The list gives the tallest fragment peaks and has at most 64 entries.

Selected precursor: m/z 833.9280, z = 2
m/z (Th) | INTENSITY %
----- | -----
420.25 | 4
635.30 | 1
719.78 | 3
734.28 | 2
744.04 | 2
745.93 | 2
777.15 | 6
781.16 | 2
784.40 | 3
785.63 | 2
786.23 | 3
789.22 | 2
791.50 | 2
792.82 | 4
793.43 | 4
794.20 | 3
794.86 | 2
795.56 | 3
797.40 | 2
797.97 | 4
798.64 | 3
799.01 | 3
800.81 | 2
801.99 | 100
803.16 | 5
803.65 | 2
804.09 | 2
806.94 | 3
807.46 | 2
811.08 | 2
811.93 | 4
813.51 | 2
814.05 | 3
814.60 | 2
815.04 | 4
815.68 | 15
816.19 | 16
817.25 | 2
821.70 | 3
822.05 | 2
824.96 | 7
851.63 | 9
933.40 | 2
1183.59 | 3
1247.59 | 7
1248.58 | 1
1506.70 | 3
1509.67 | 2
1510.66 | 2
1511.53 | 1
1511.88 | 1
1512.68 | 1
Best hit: (tmtpro)-DGASVGVGM(ox)GQVNR
Assignment confidence: 90%
Mods: a TMTpro tag on the N-terminus and oxidation on M9
Molecular formula: C61[13C]7H116N20[15N]2O24S
Calculated monoisotopic mass: 1665.8429 Da
Mass error: -0.9 ppm
Bond coverage: 3 of 13
Source protein: Bifunctional purine biosynthesis protein PurH (purH, A0A291QEP5)
Species: Streptomyces formicae
Observed mass: 1665.841 Da
Explained peaks:
m/z 420.25: b1
m/z 734.28: b5
m/z 777.15: y7
m/z 824.96: parent-H2O++
m/z 1247.59: y13
m/z 1248.58: y13 M+1

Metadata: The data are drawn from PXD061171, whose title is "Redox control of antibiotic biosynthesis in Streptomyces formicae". In terms of species, the sample is from Streptomyces formicae. Recorded for this sample: material: whole-cell biomass; medium: SFM agar; time: 5 days growth. The digesting enzyme was trypsin. Instrument = Orbitrap Eclipse; fragmentation = CID. MS2 resolution: low (0.5 m/z tolerance).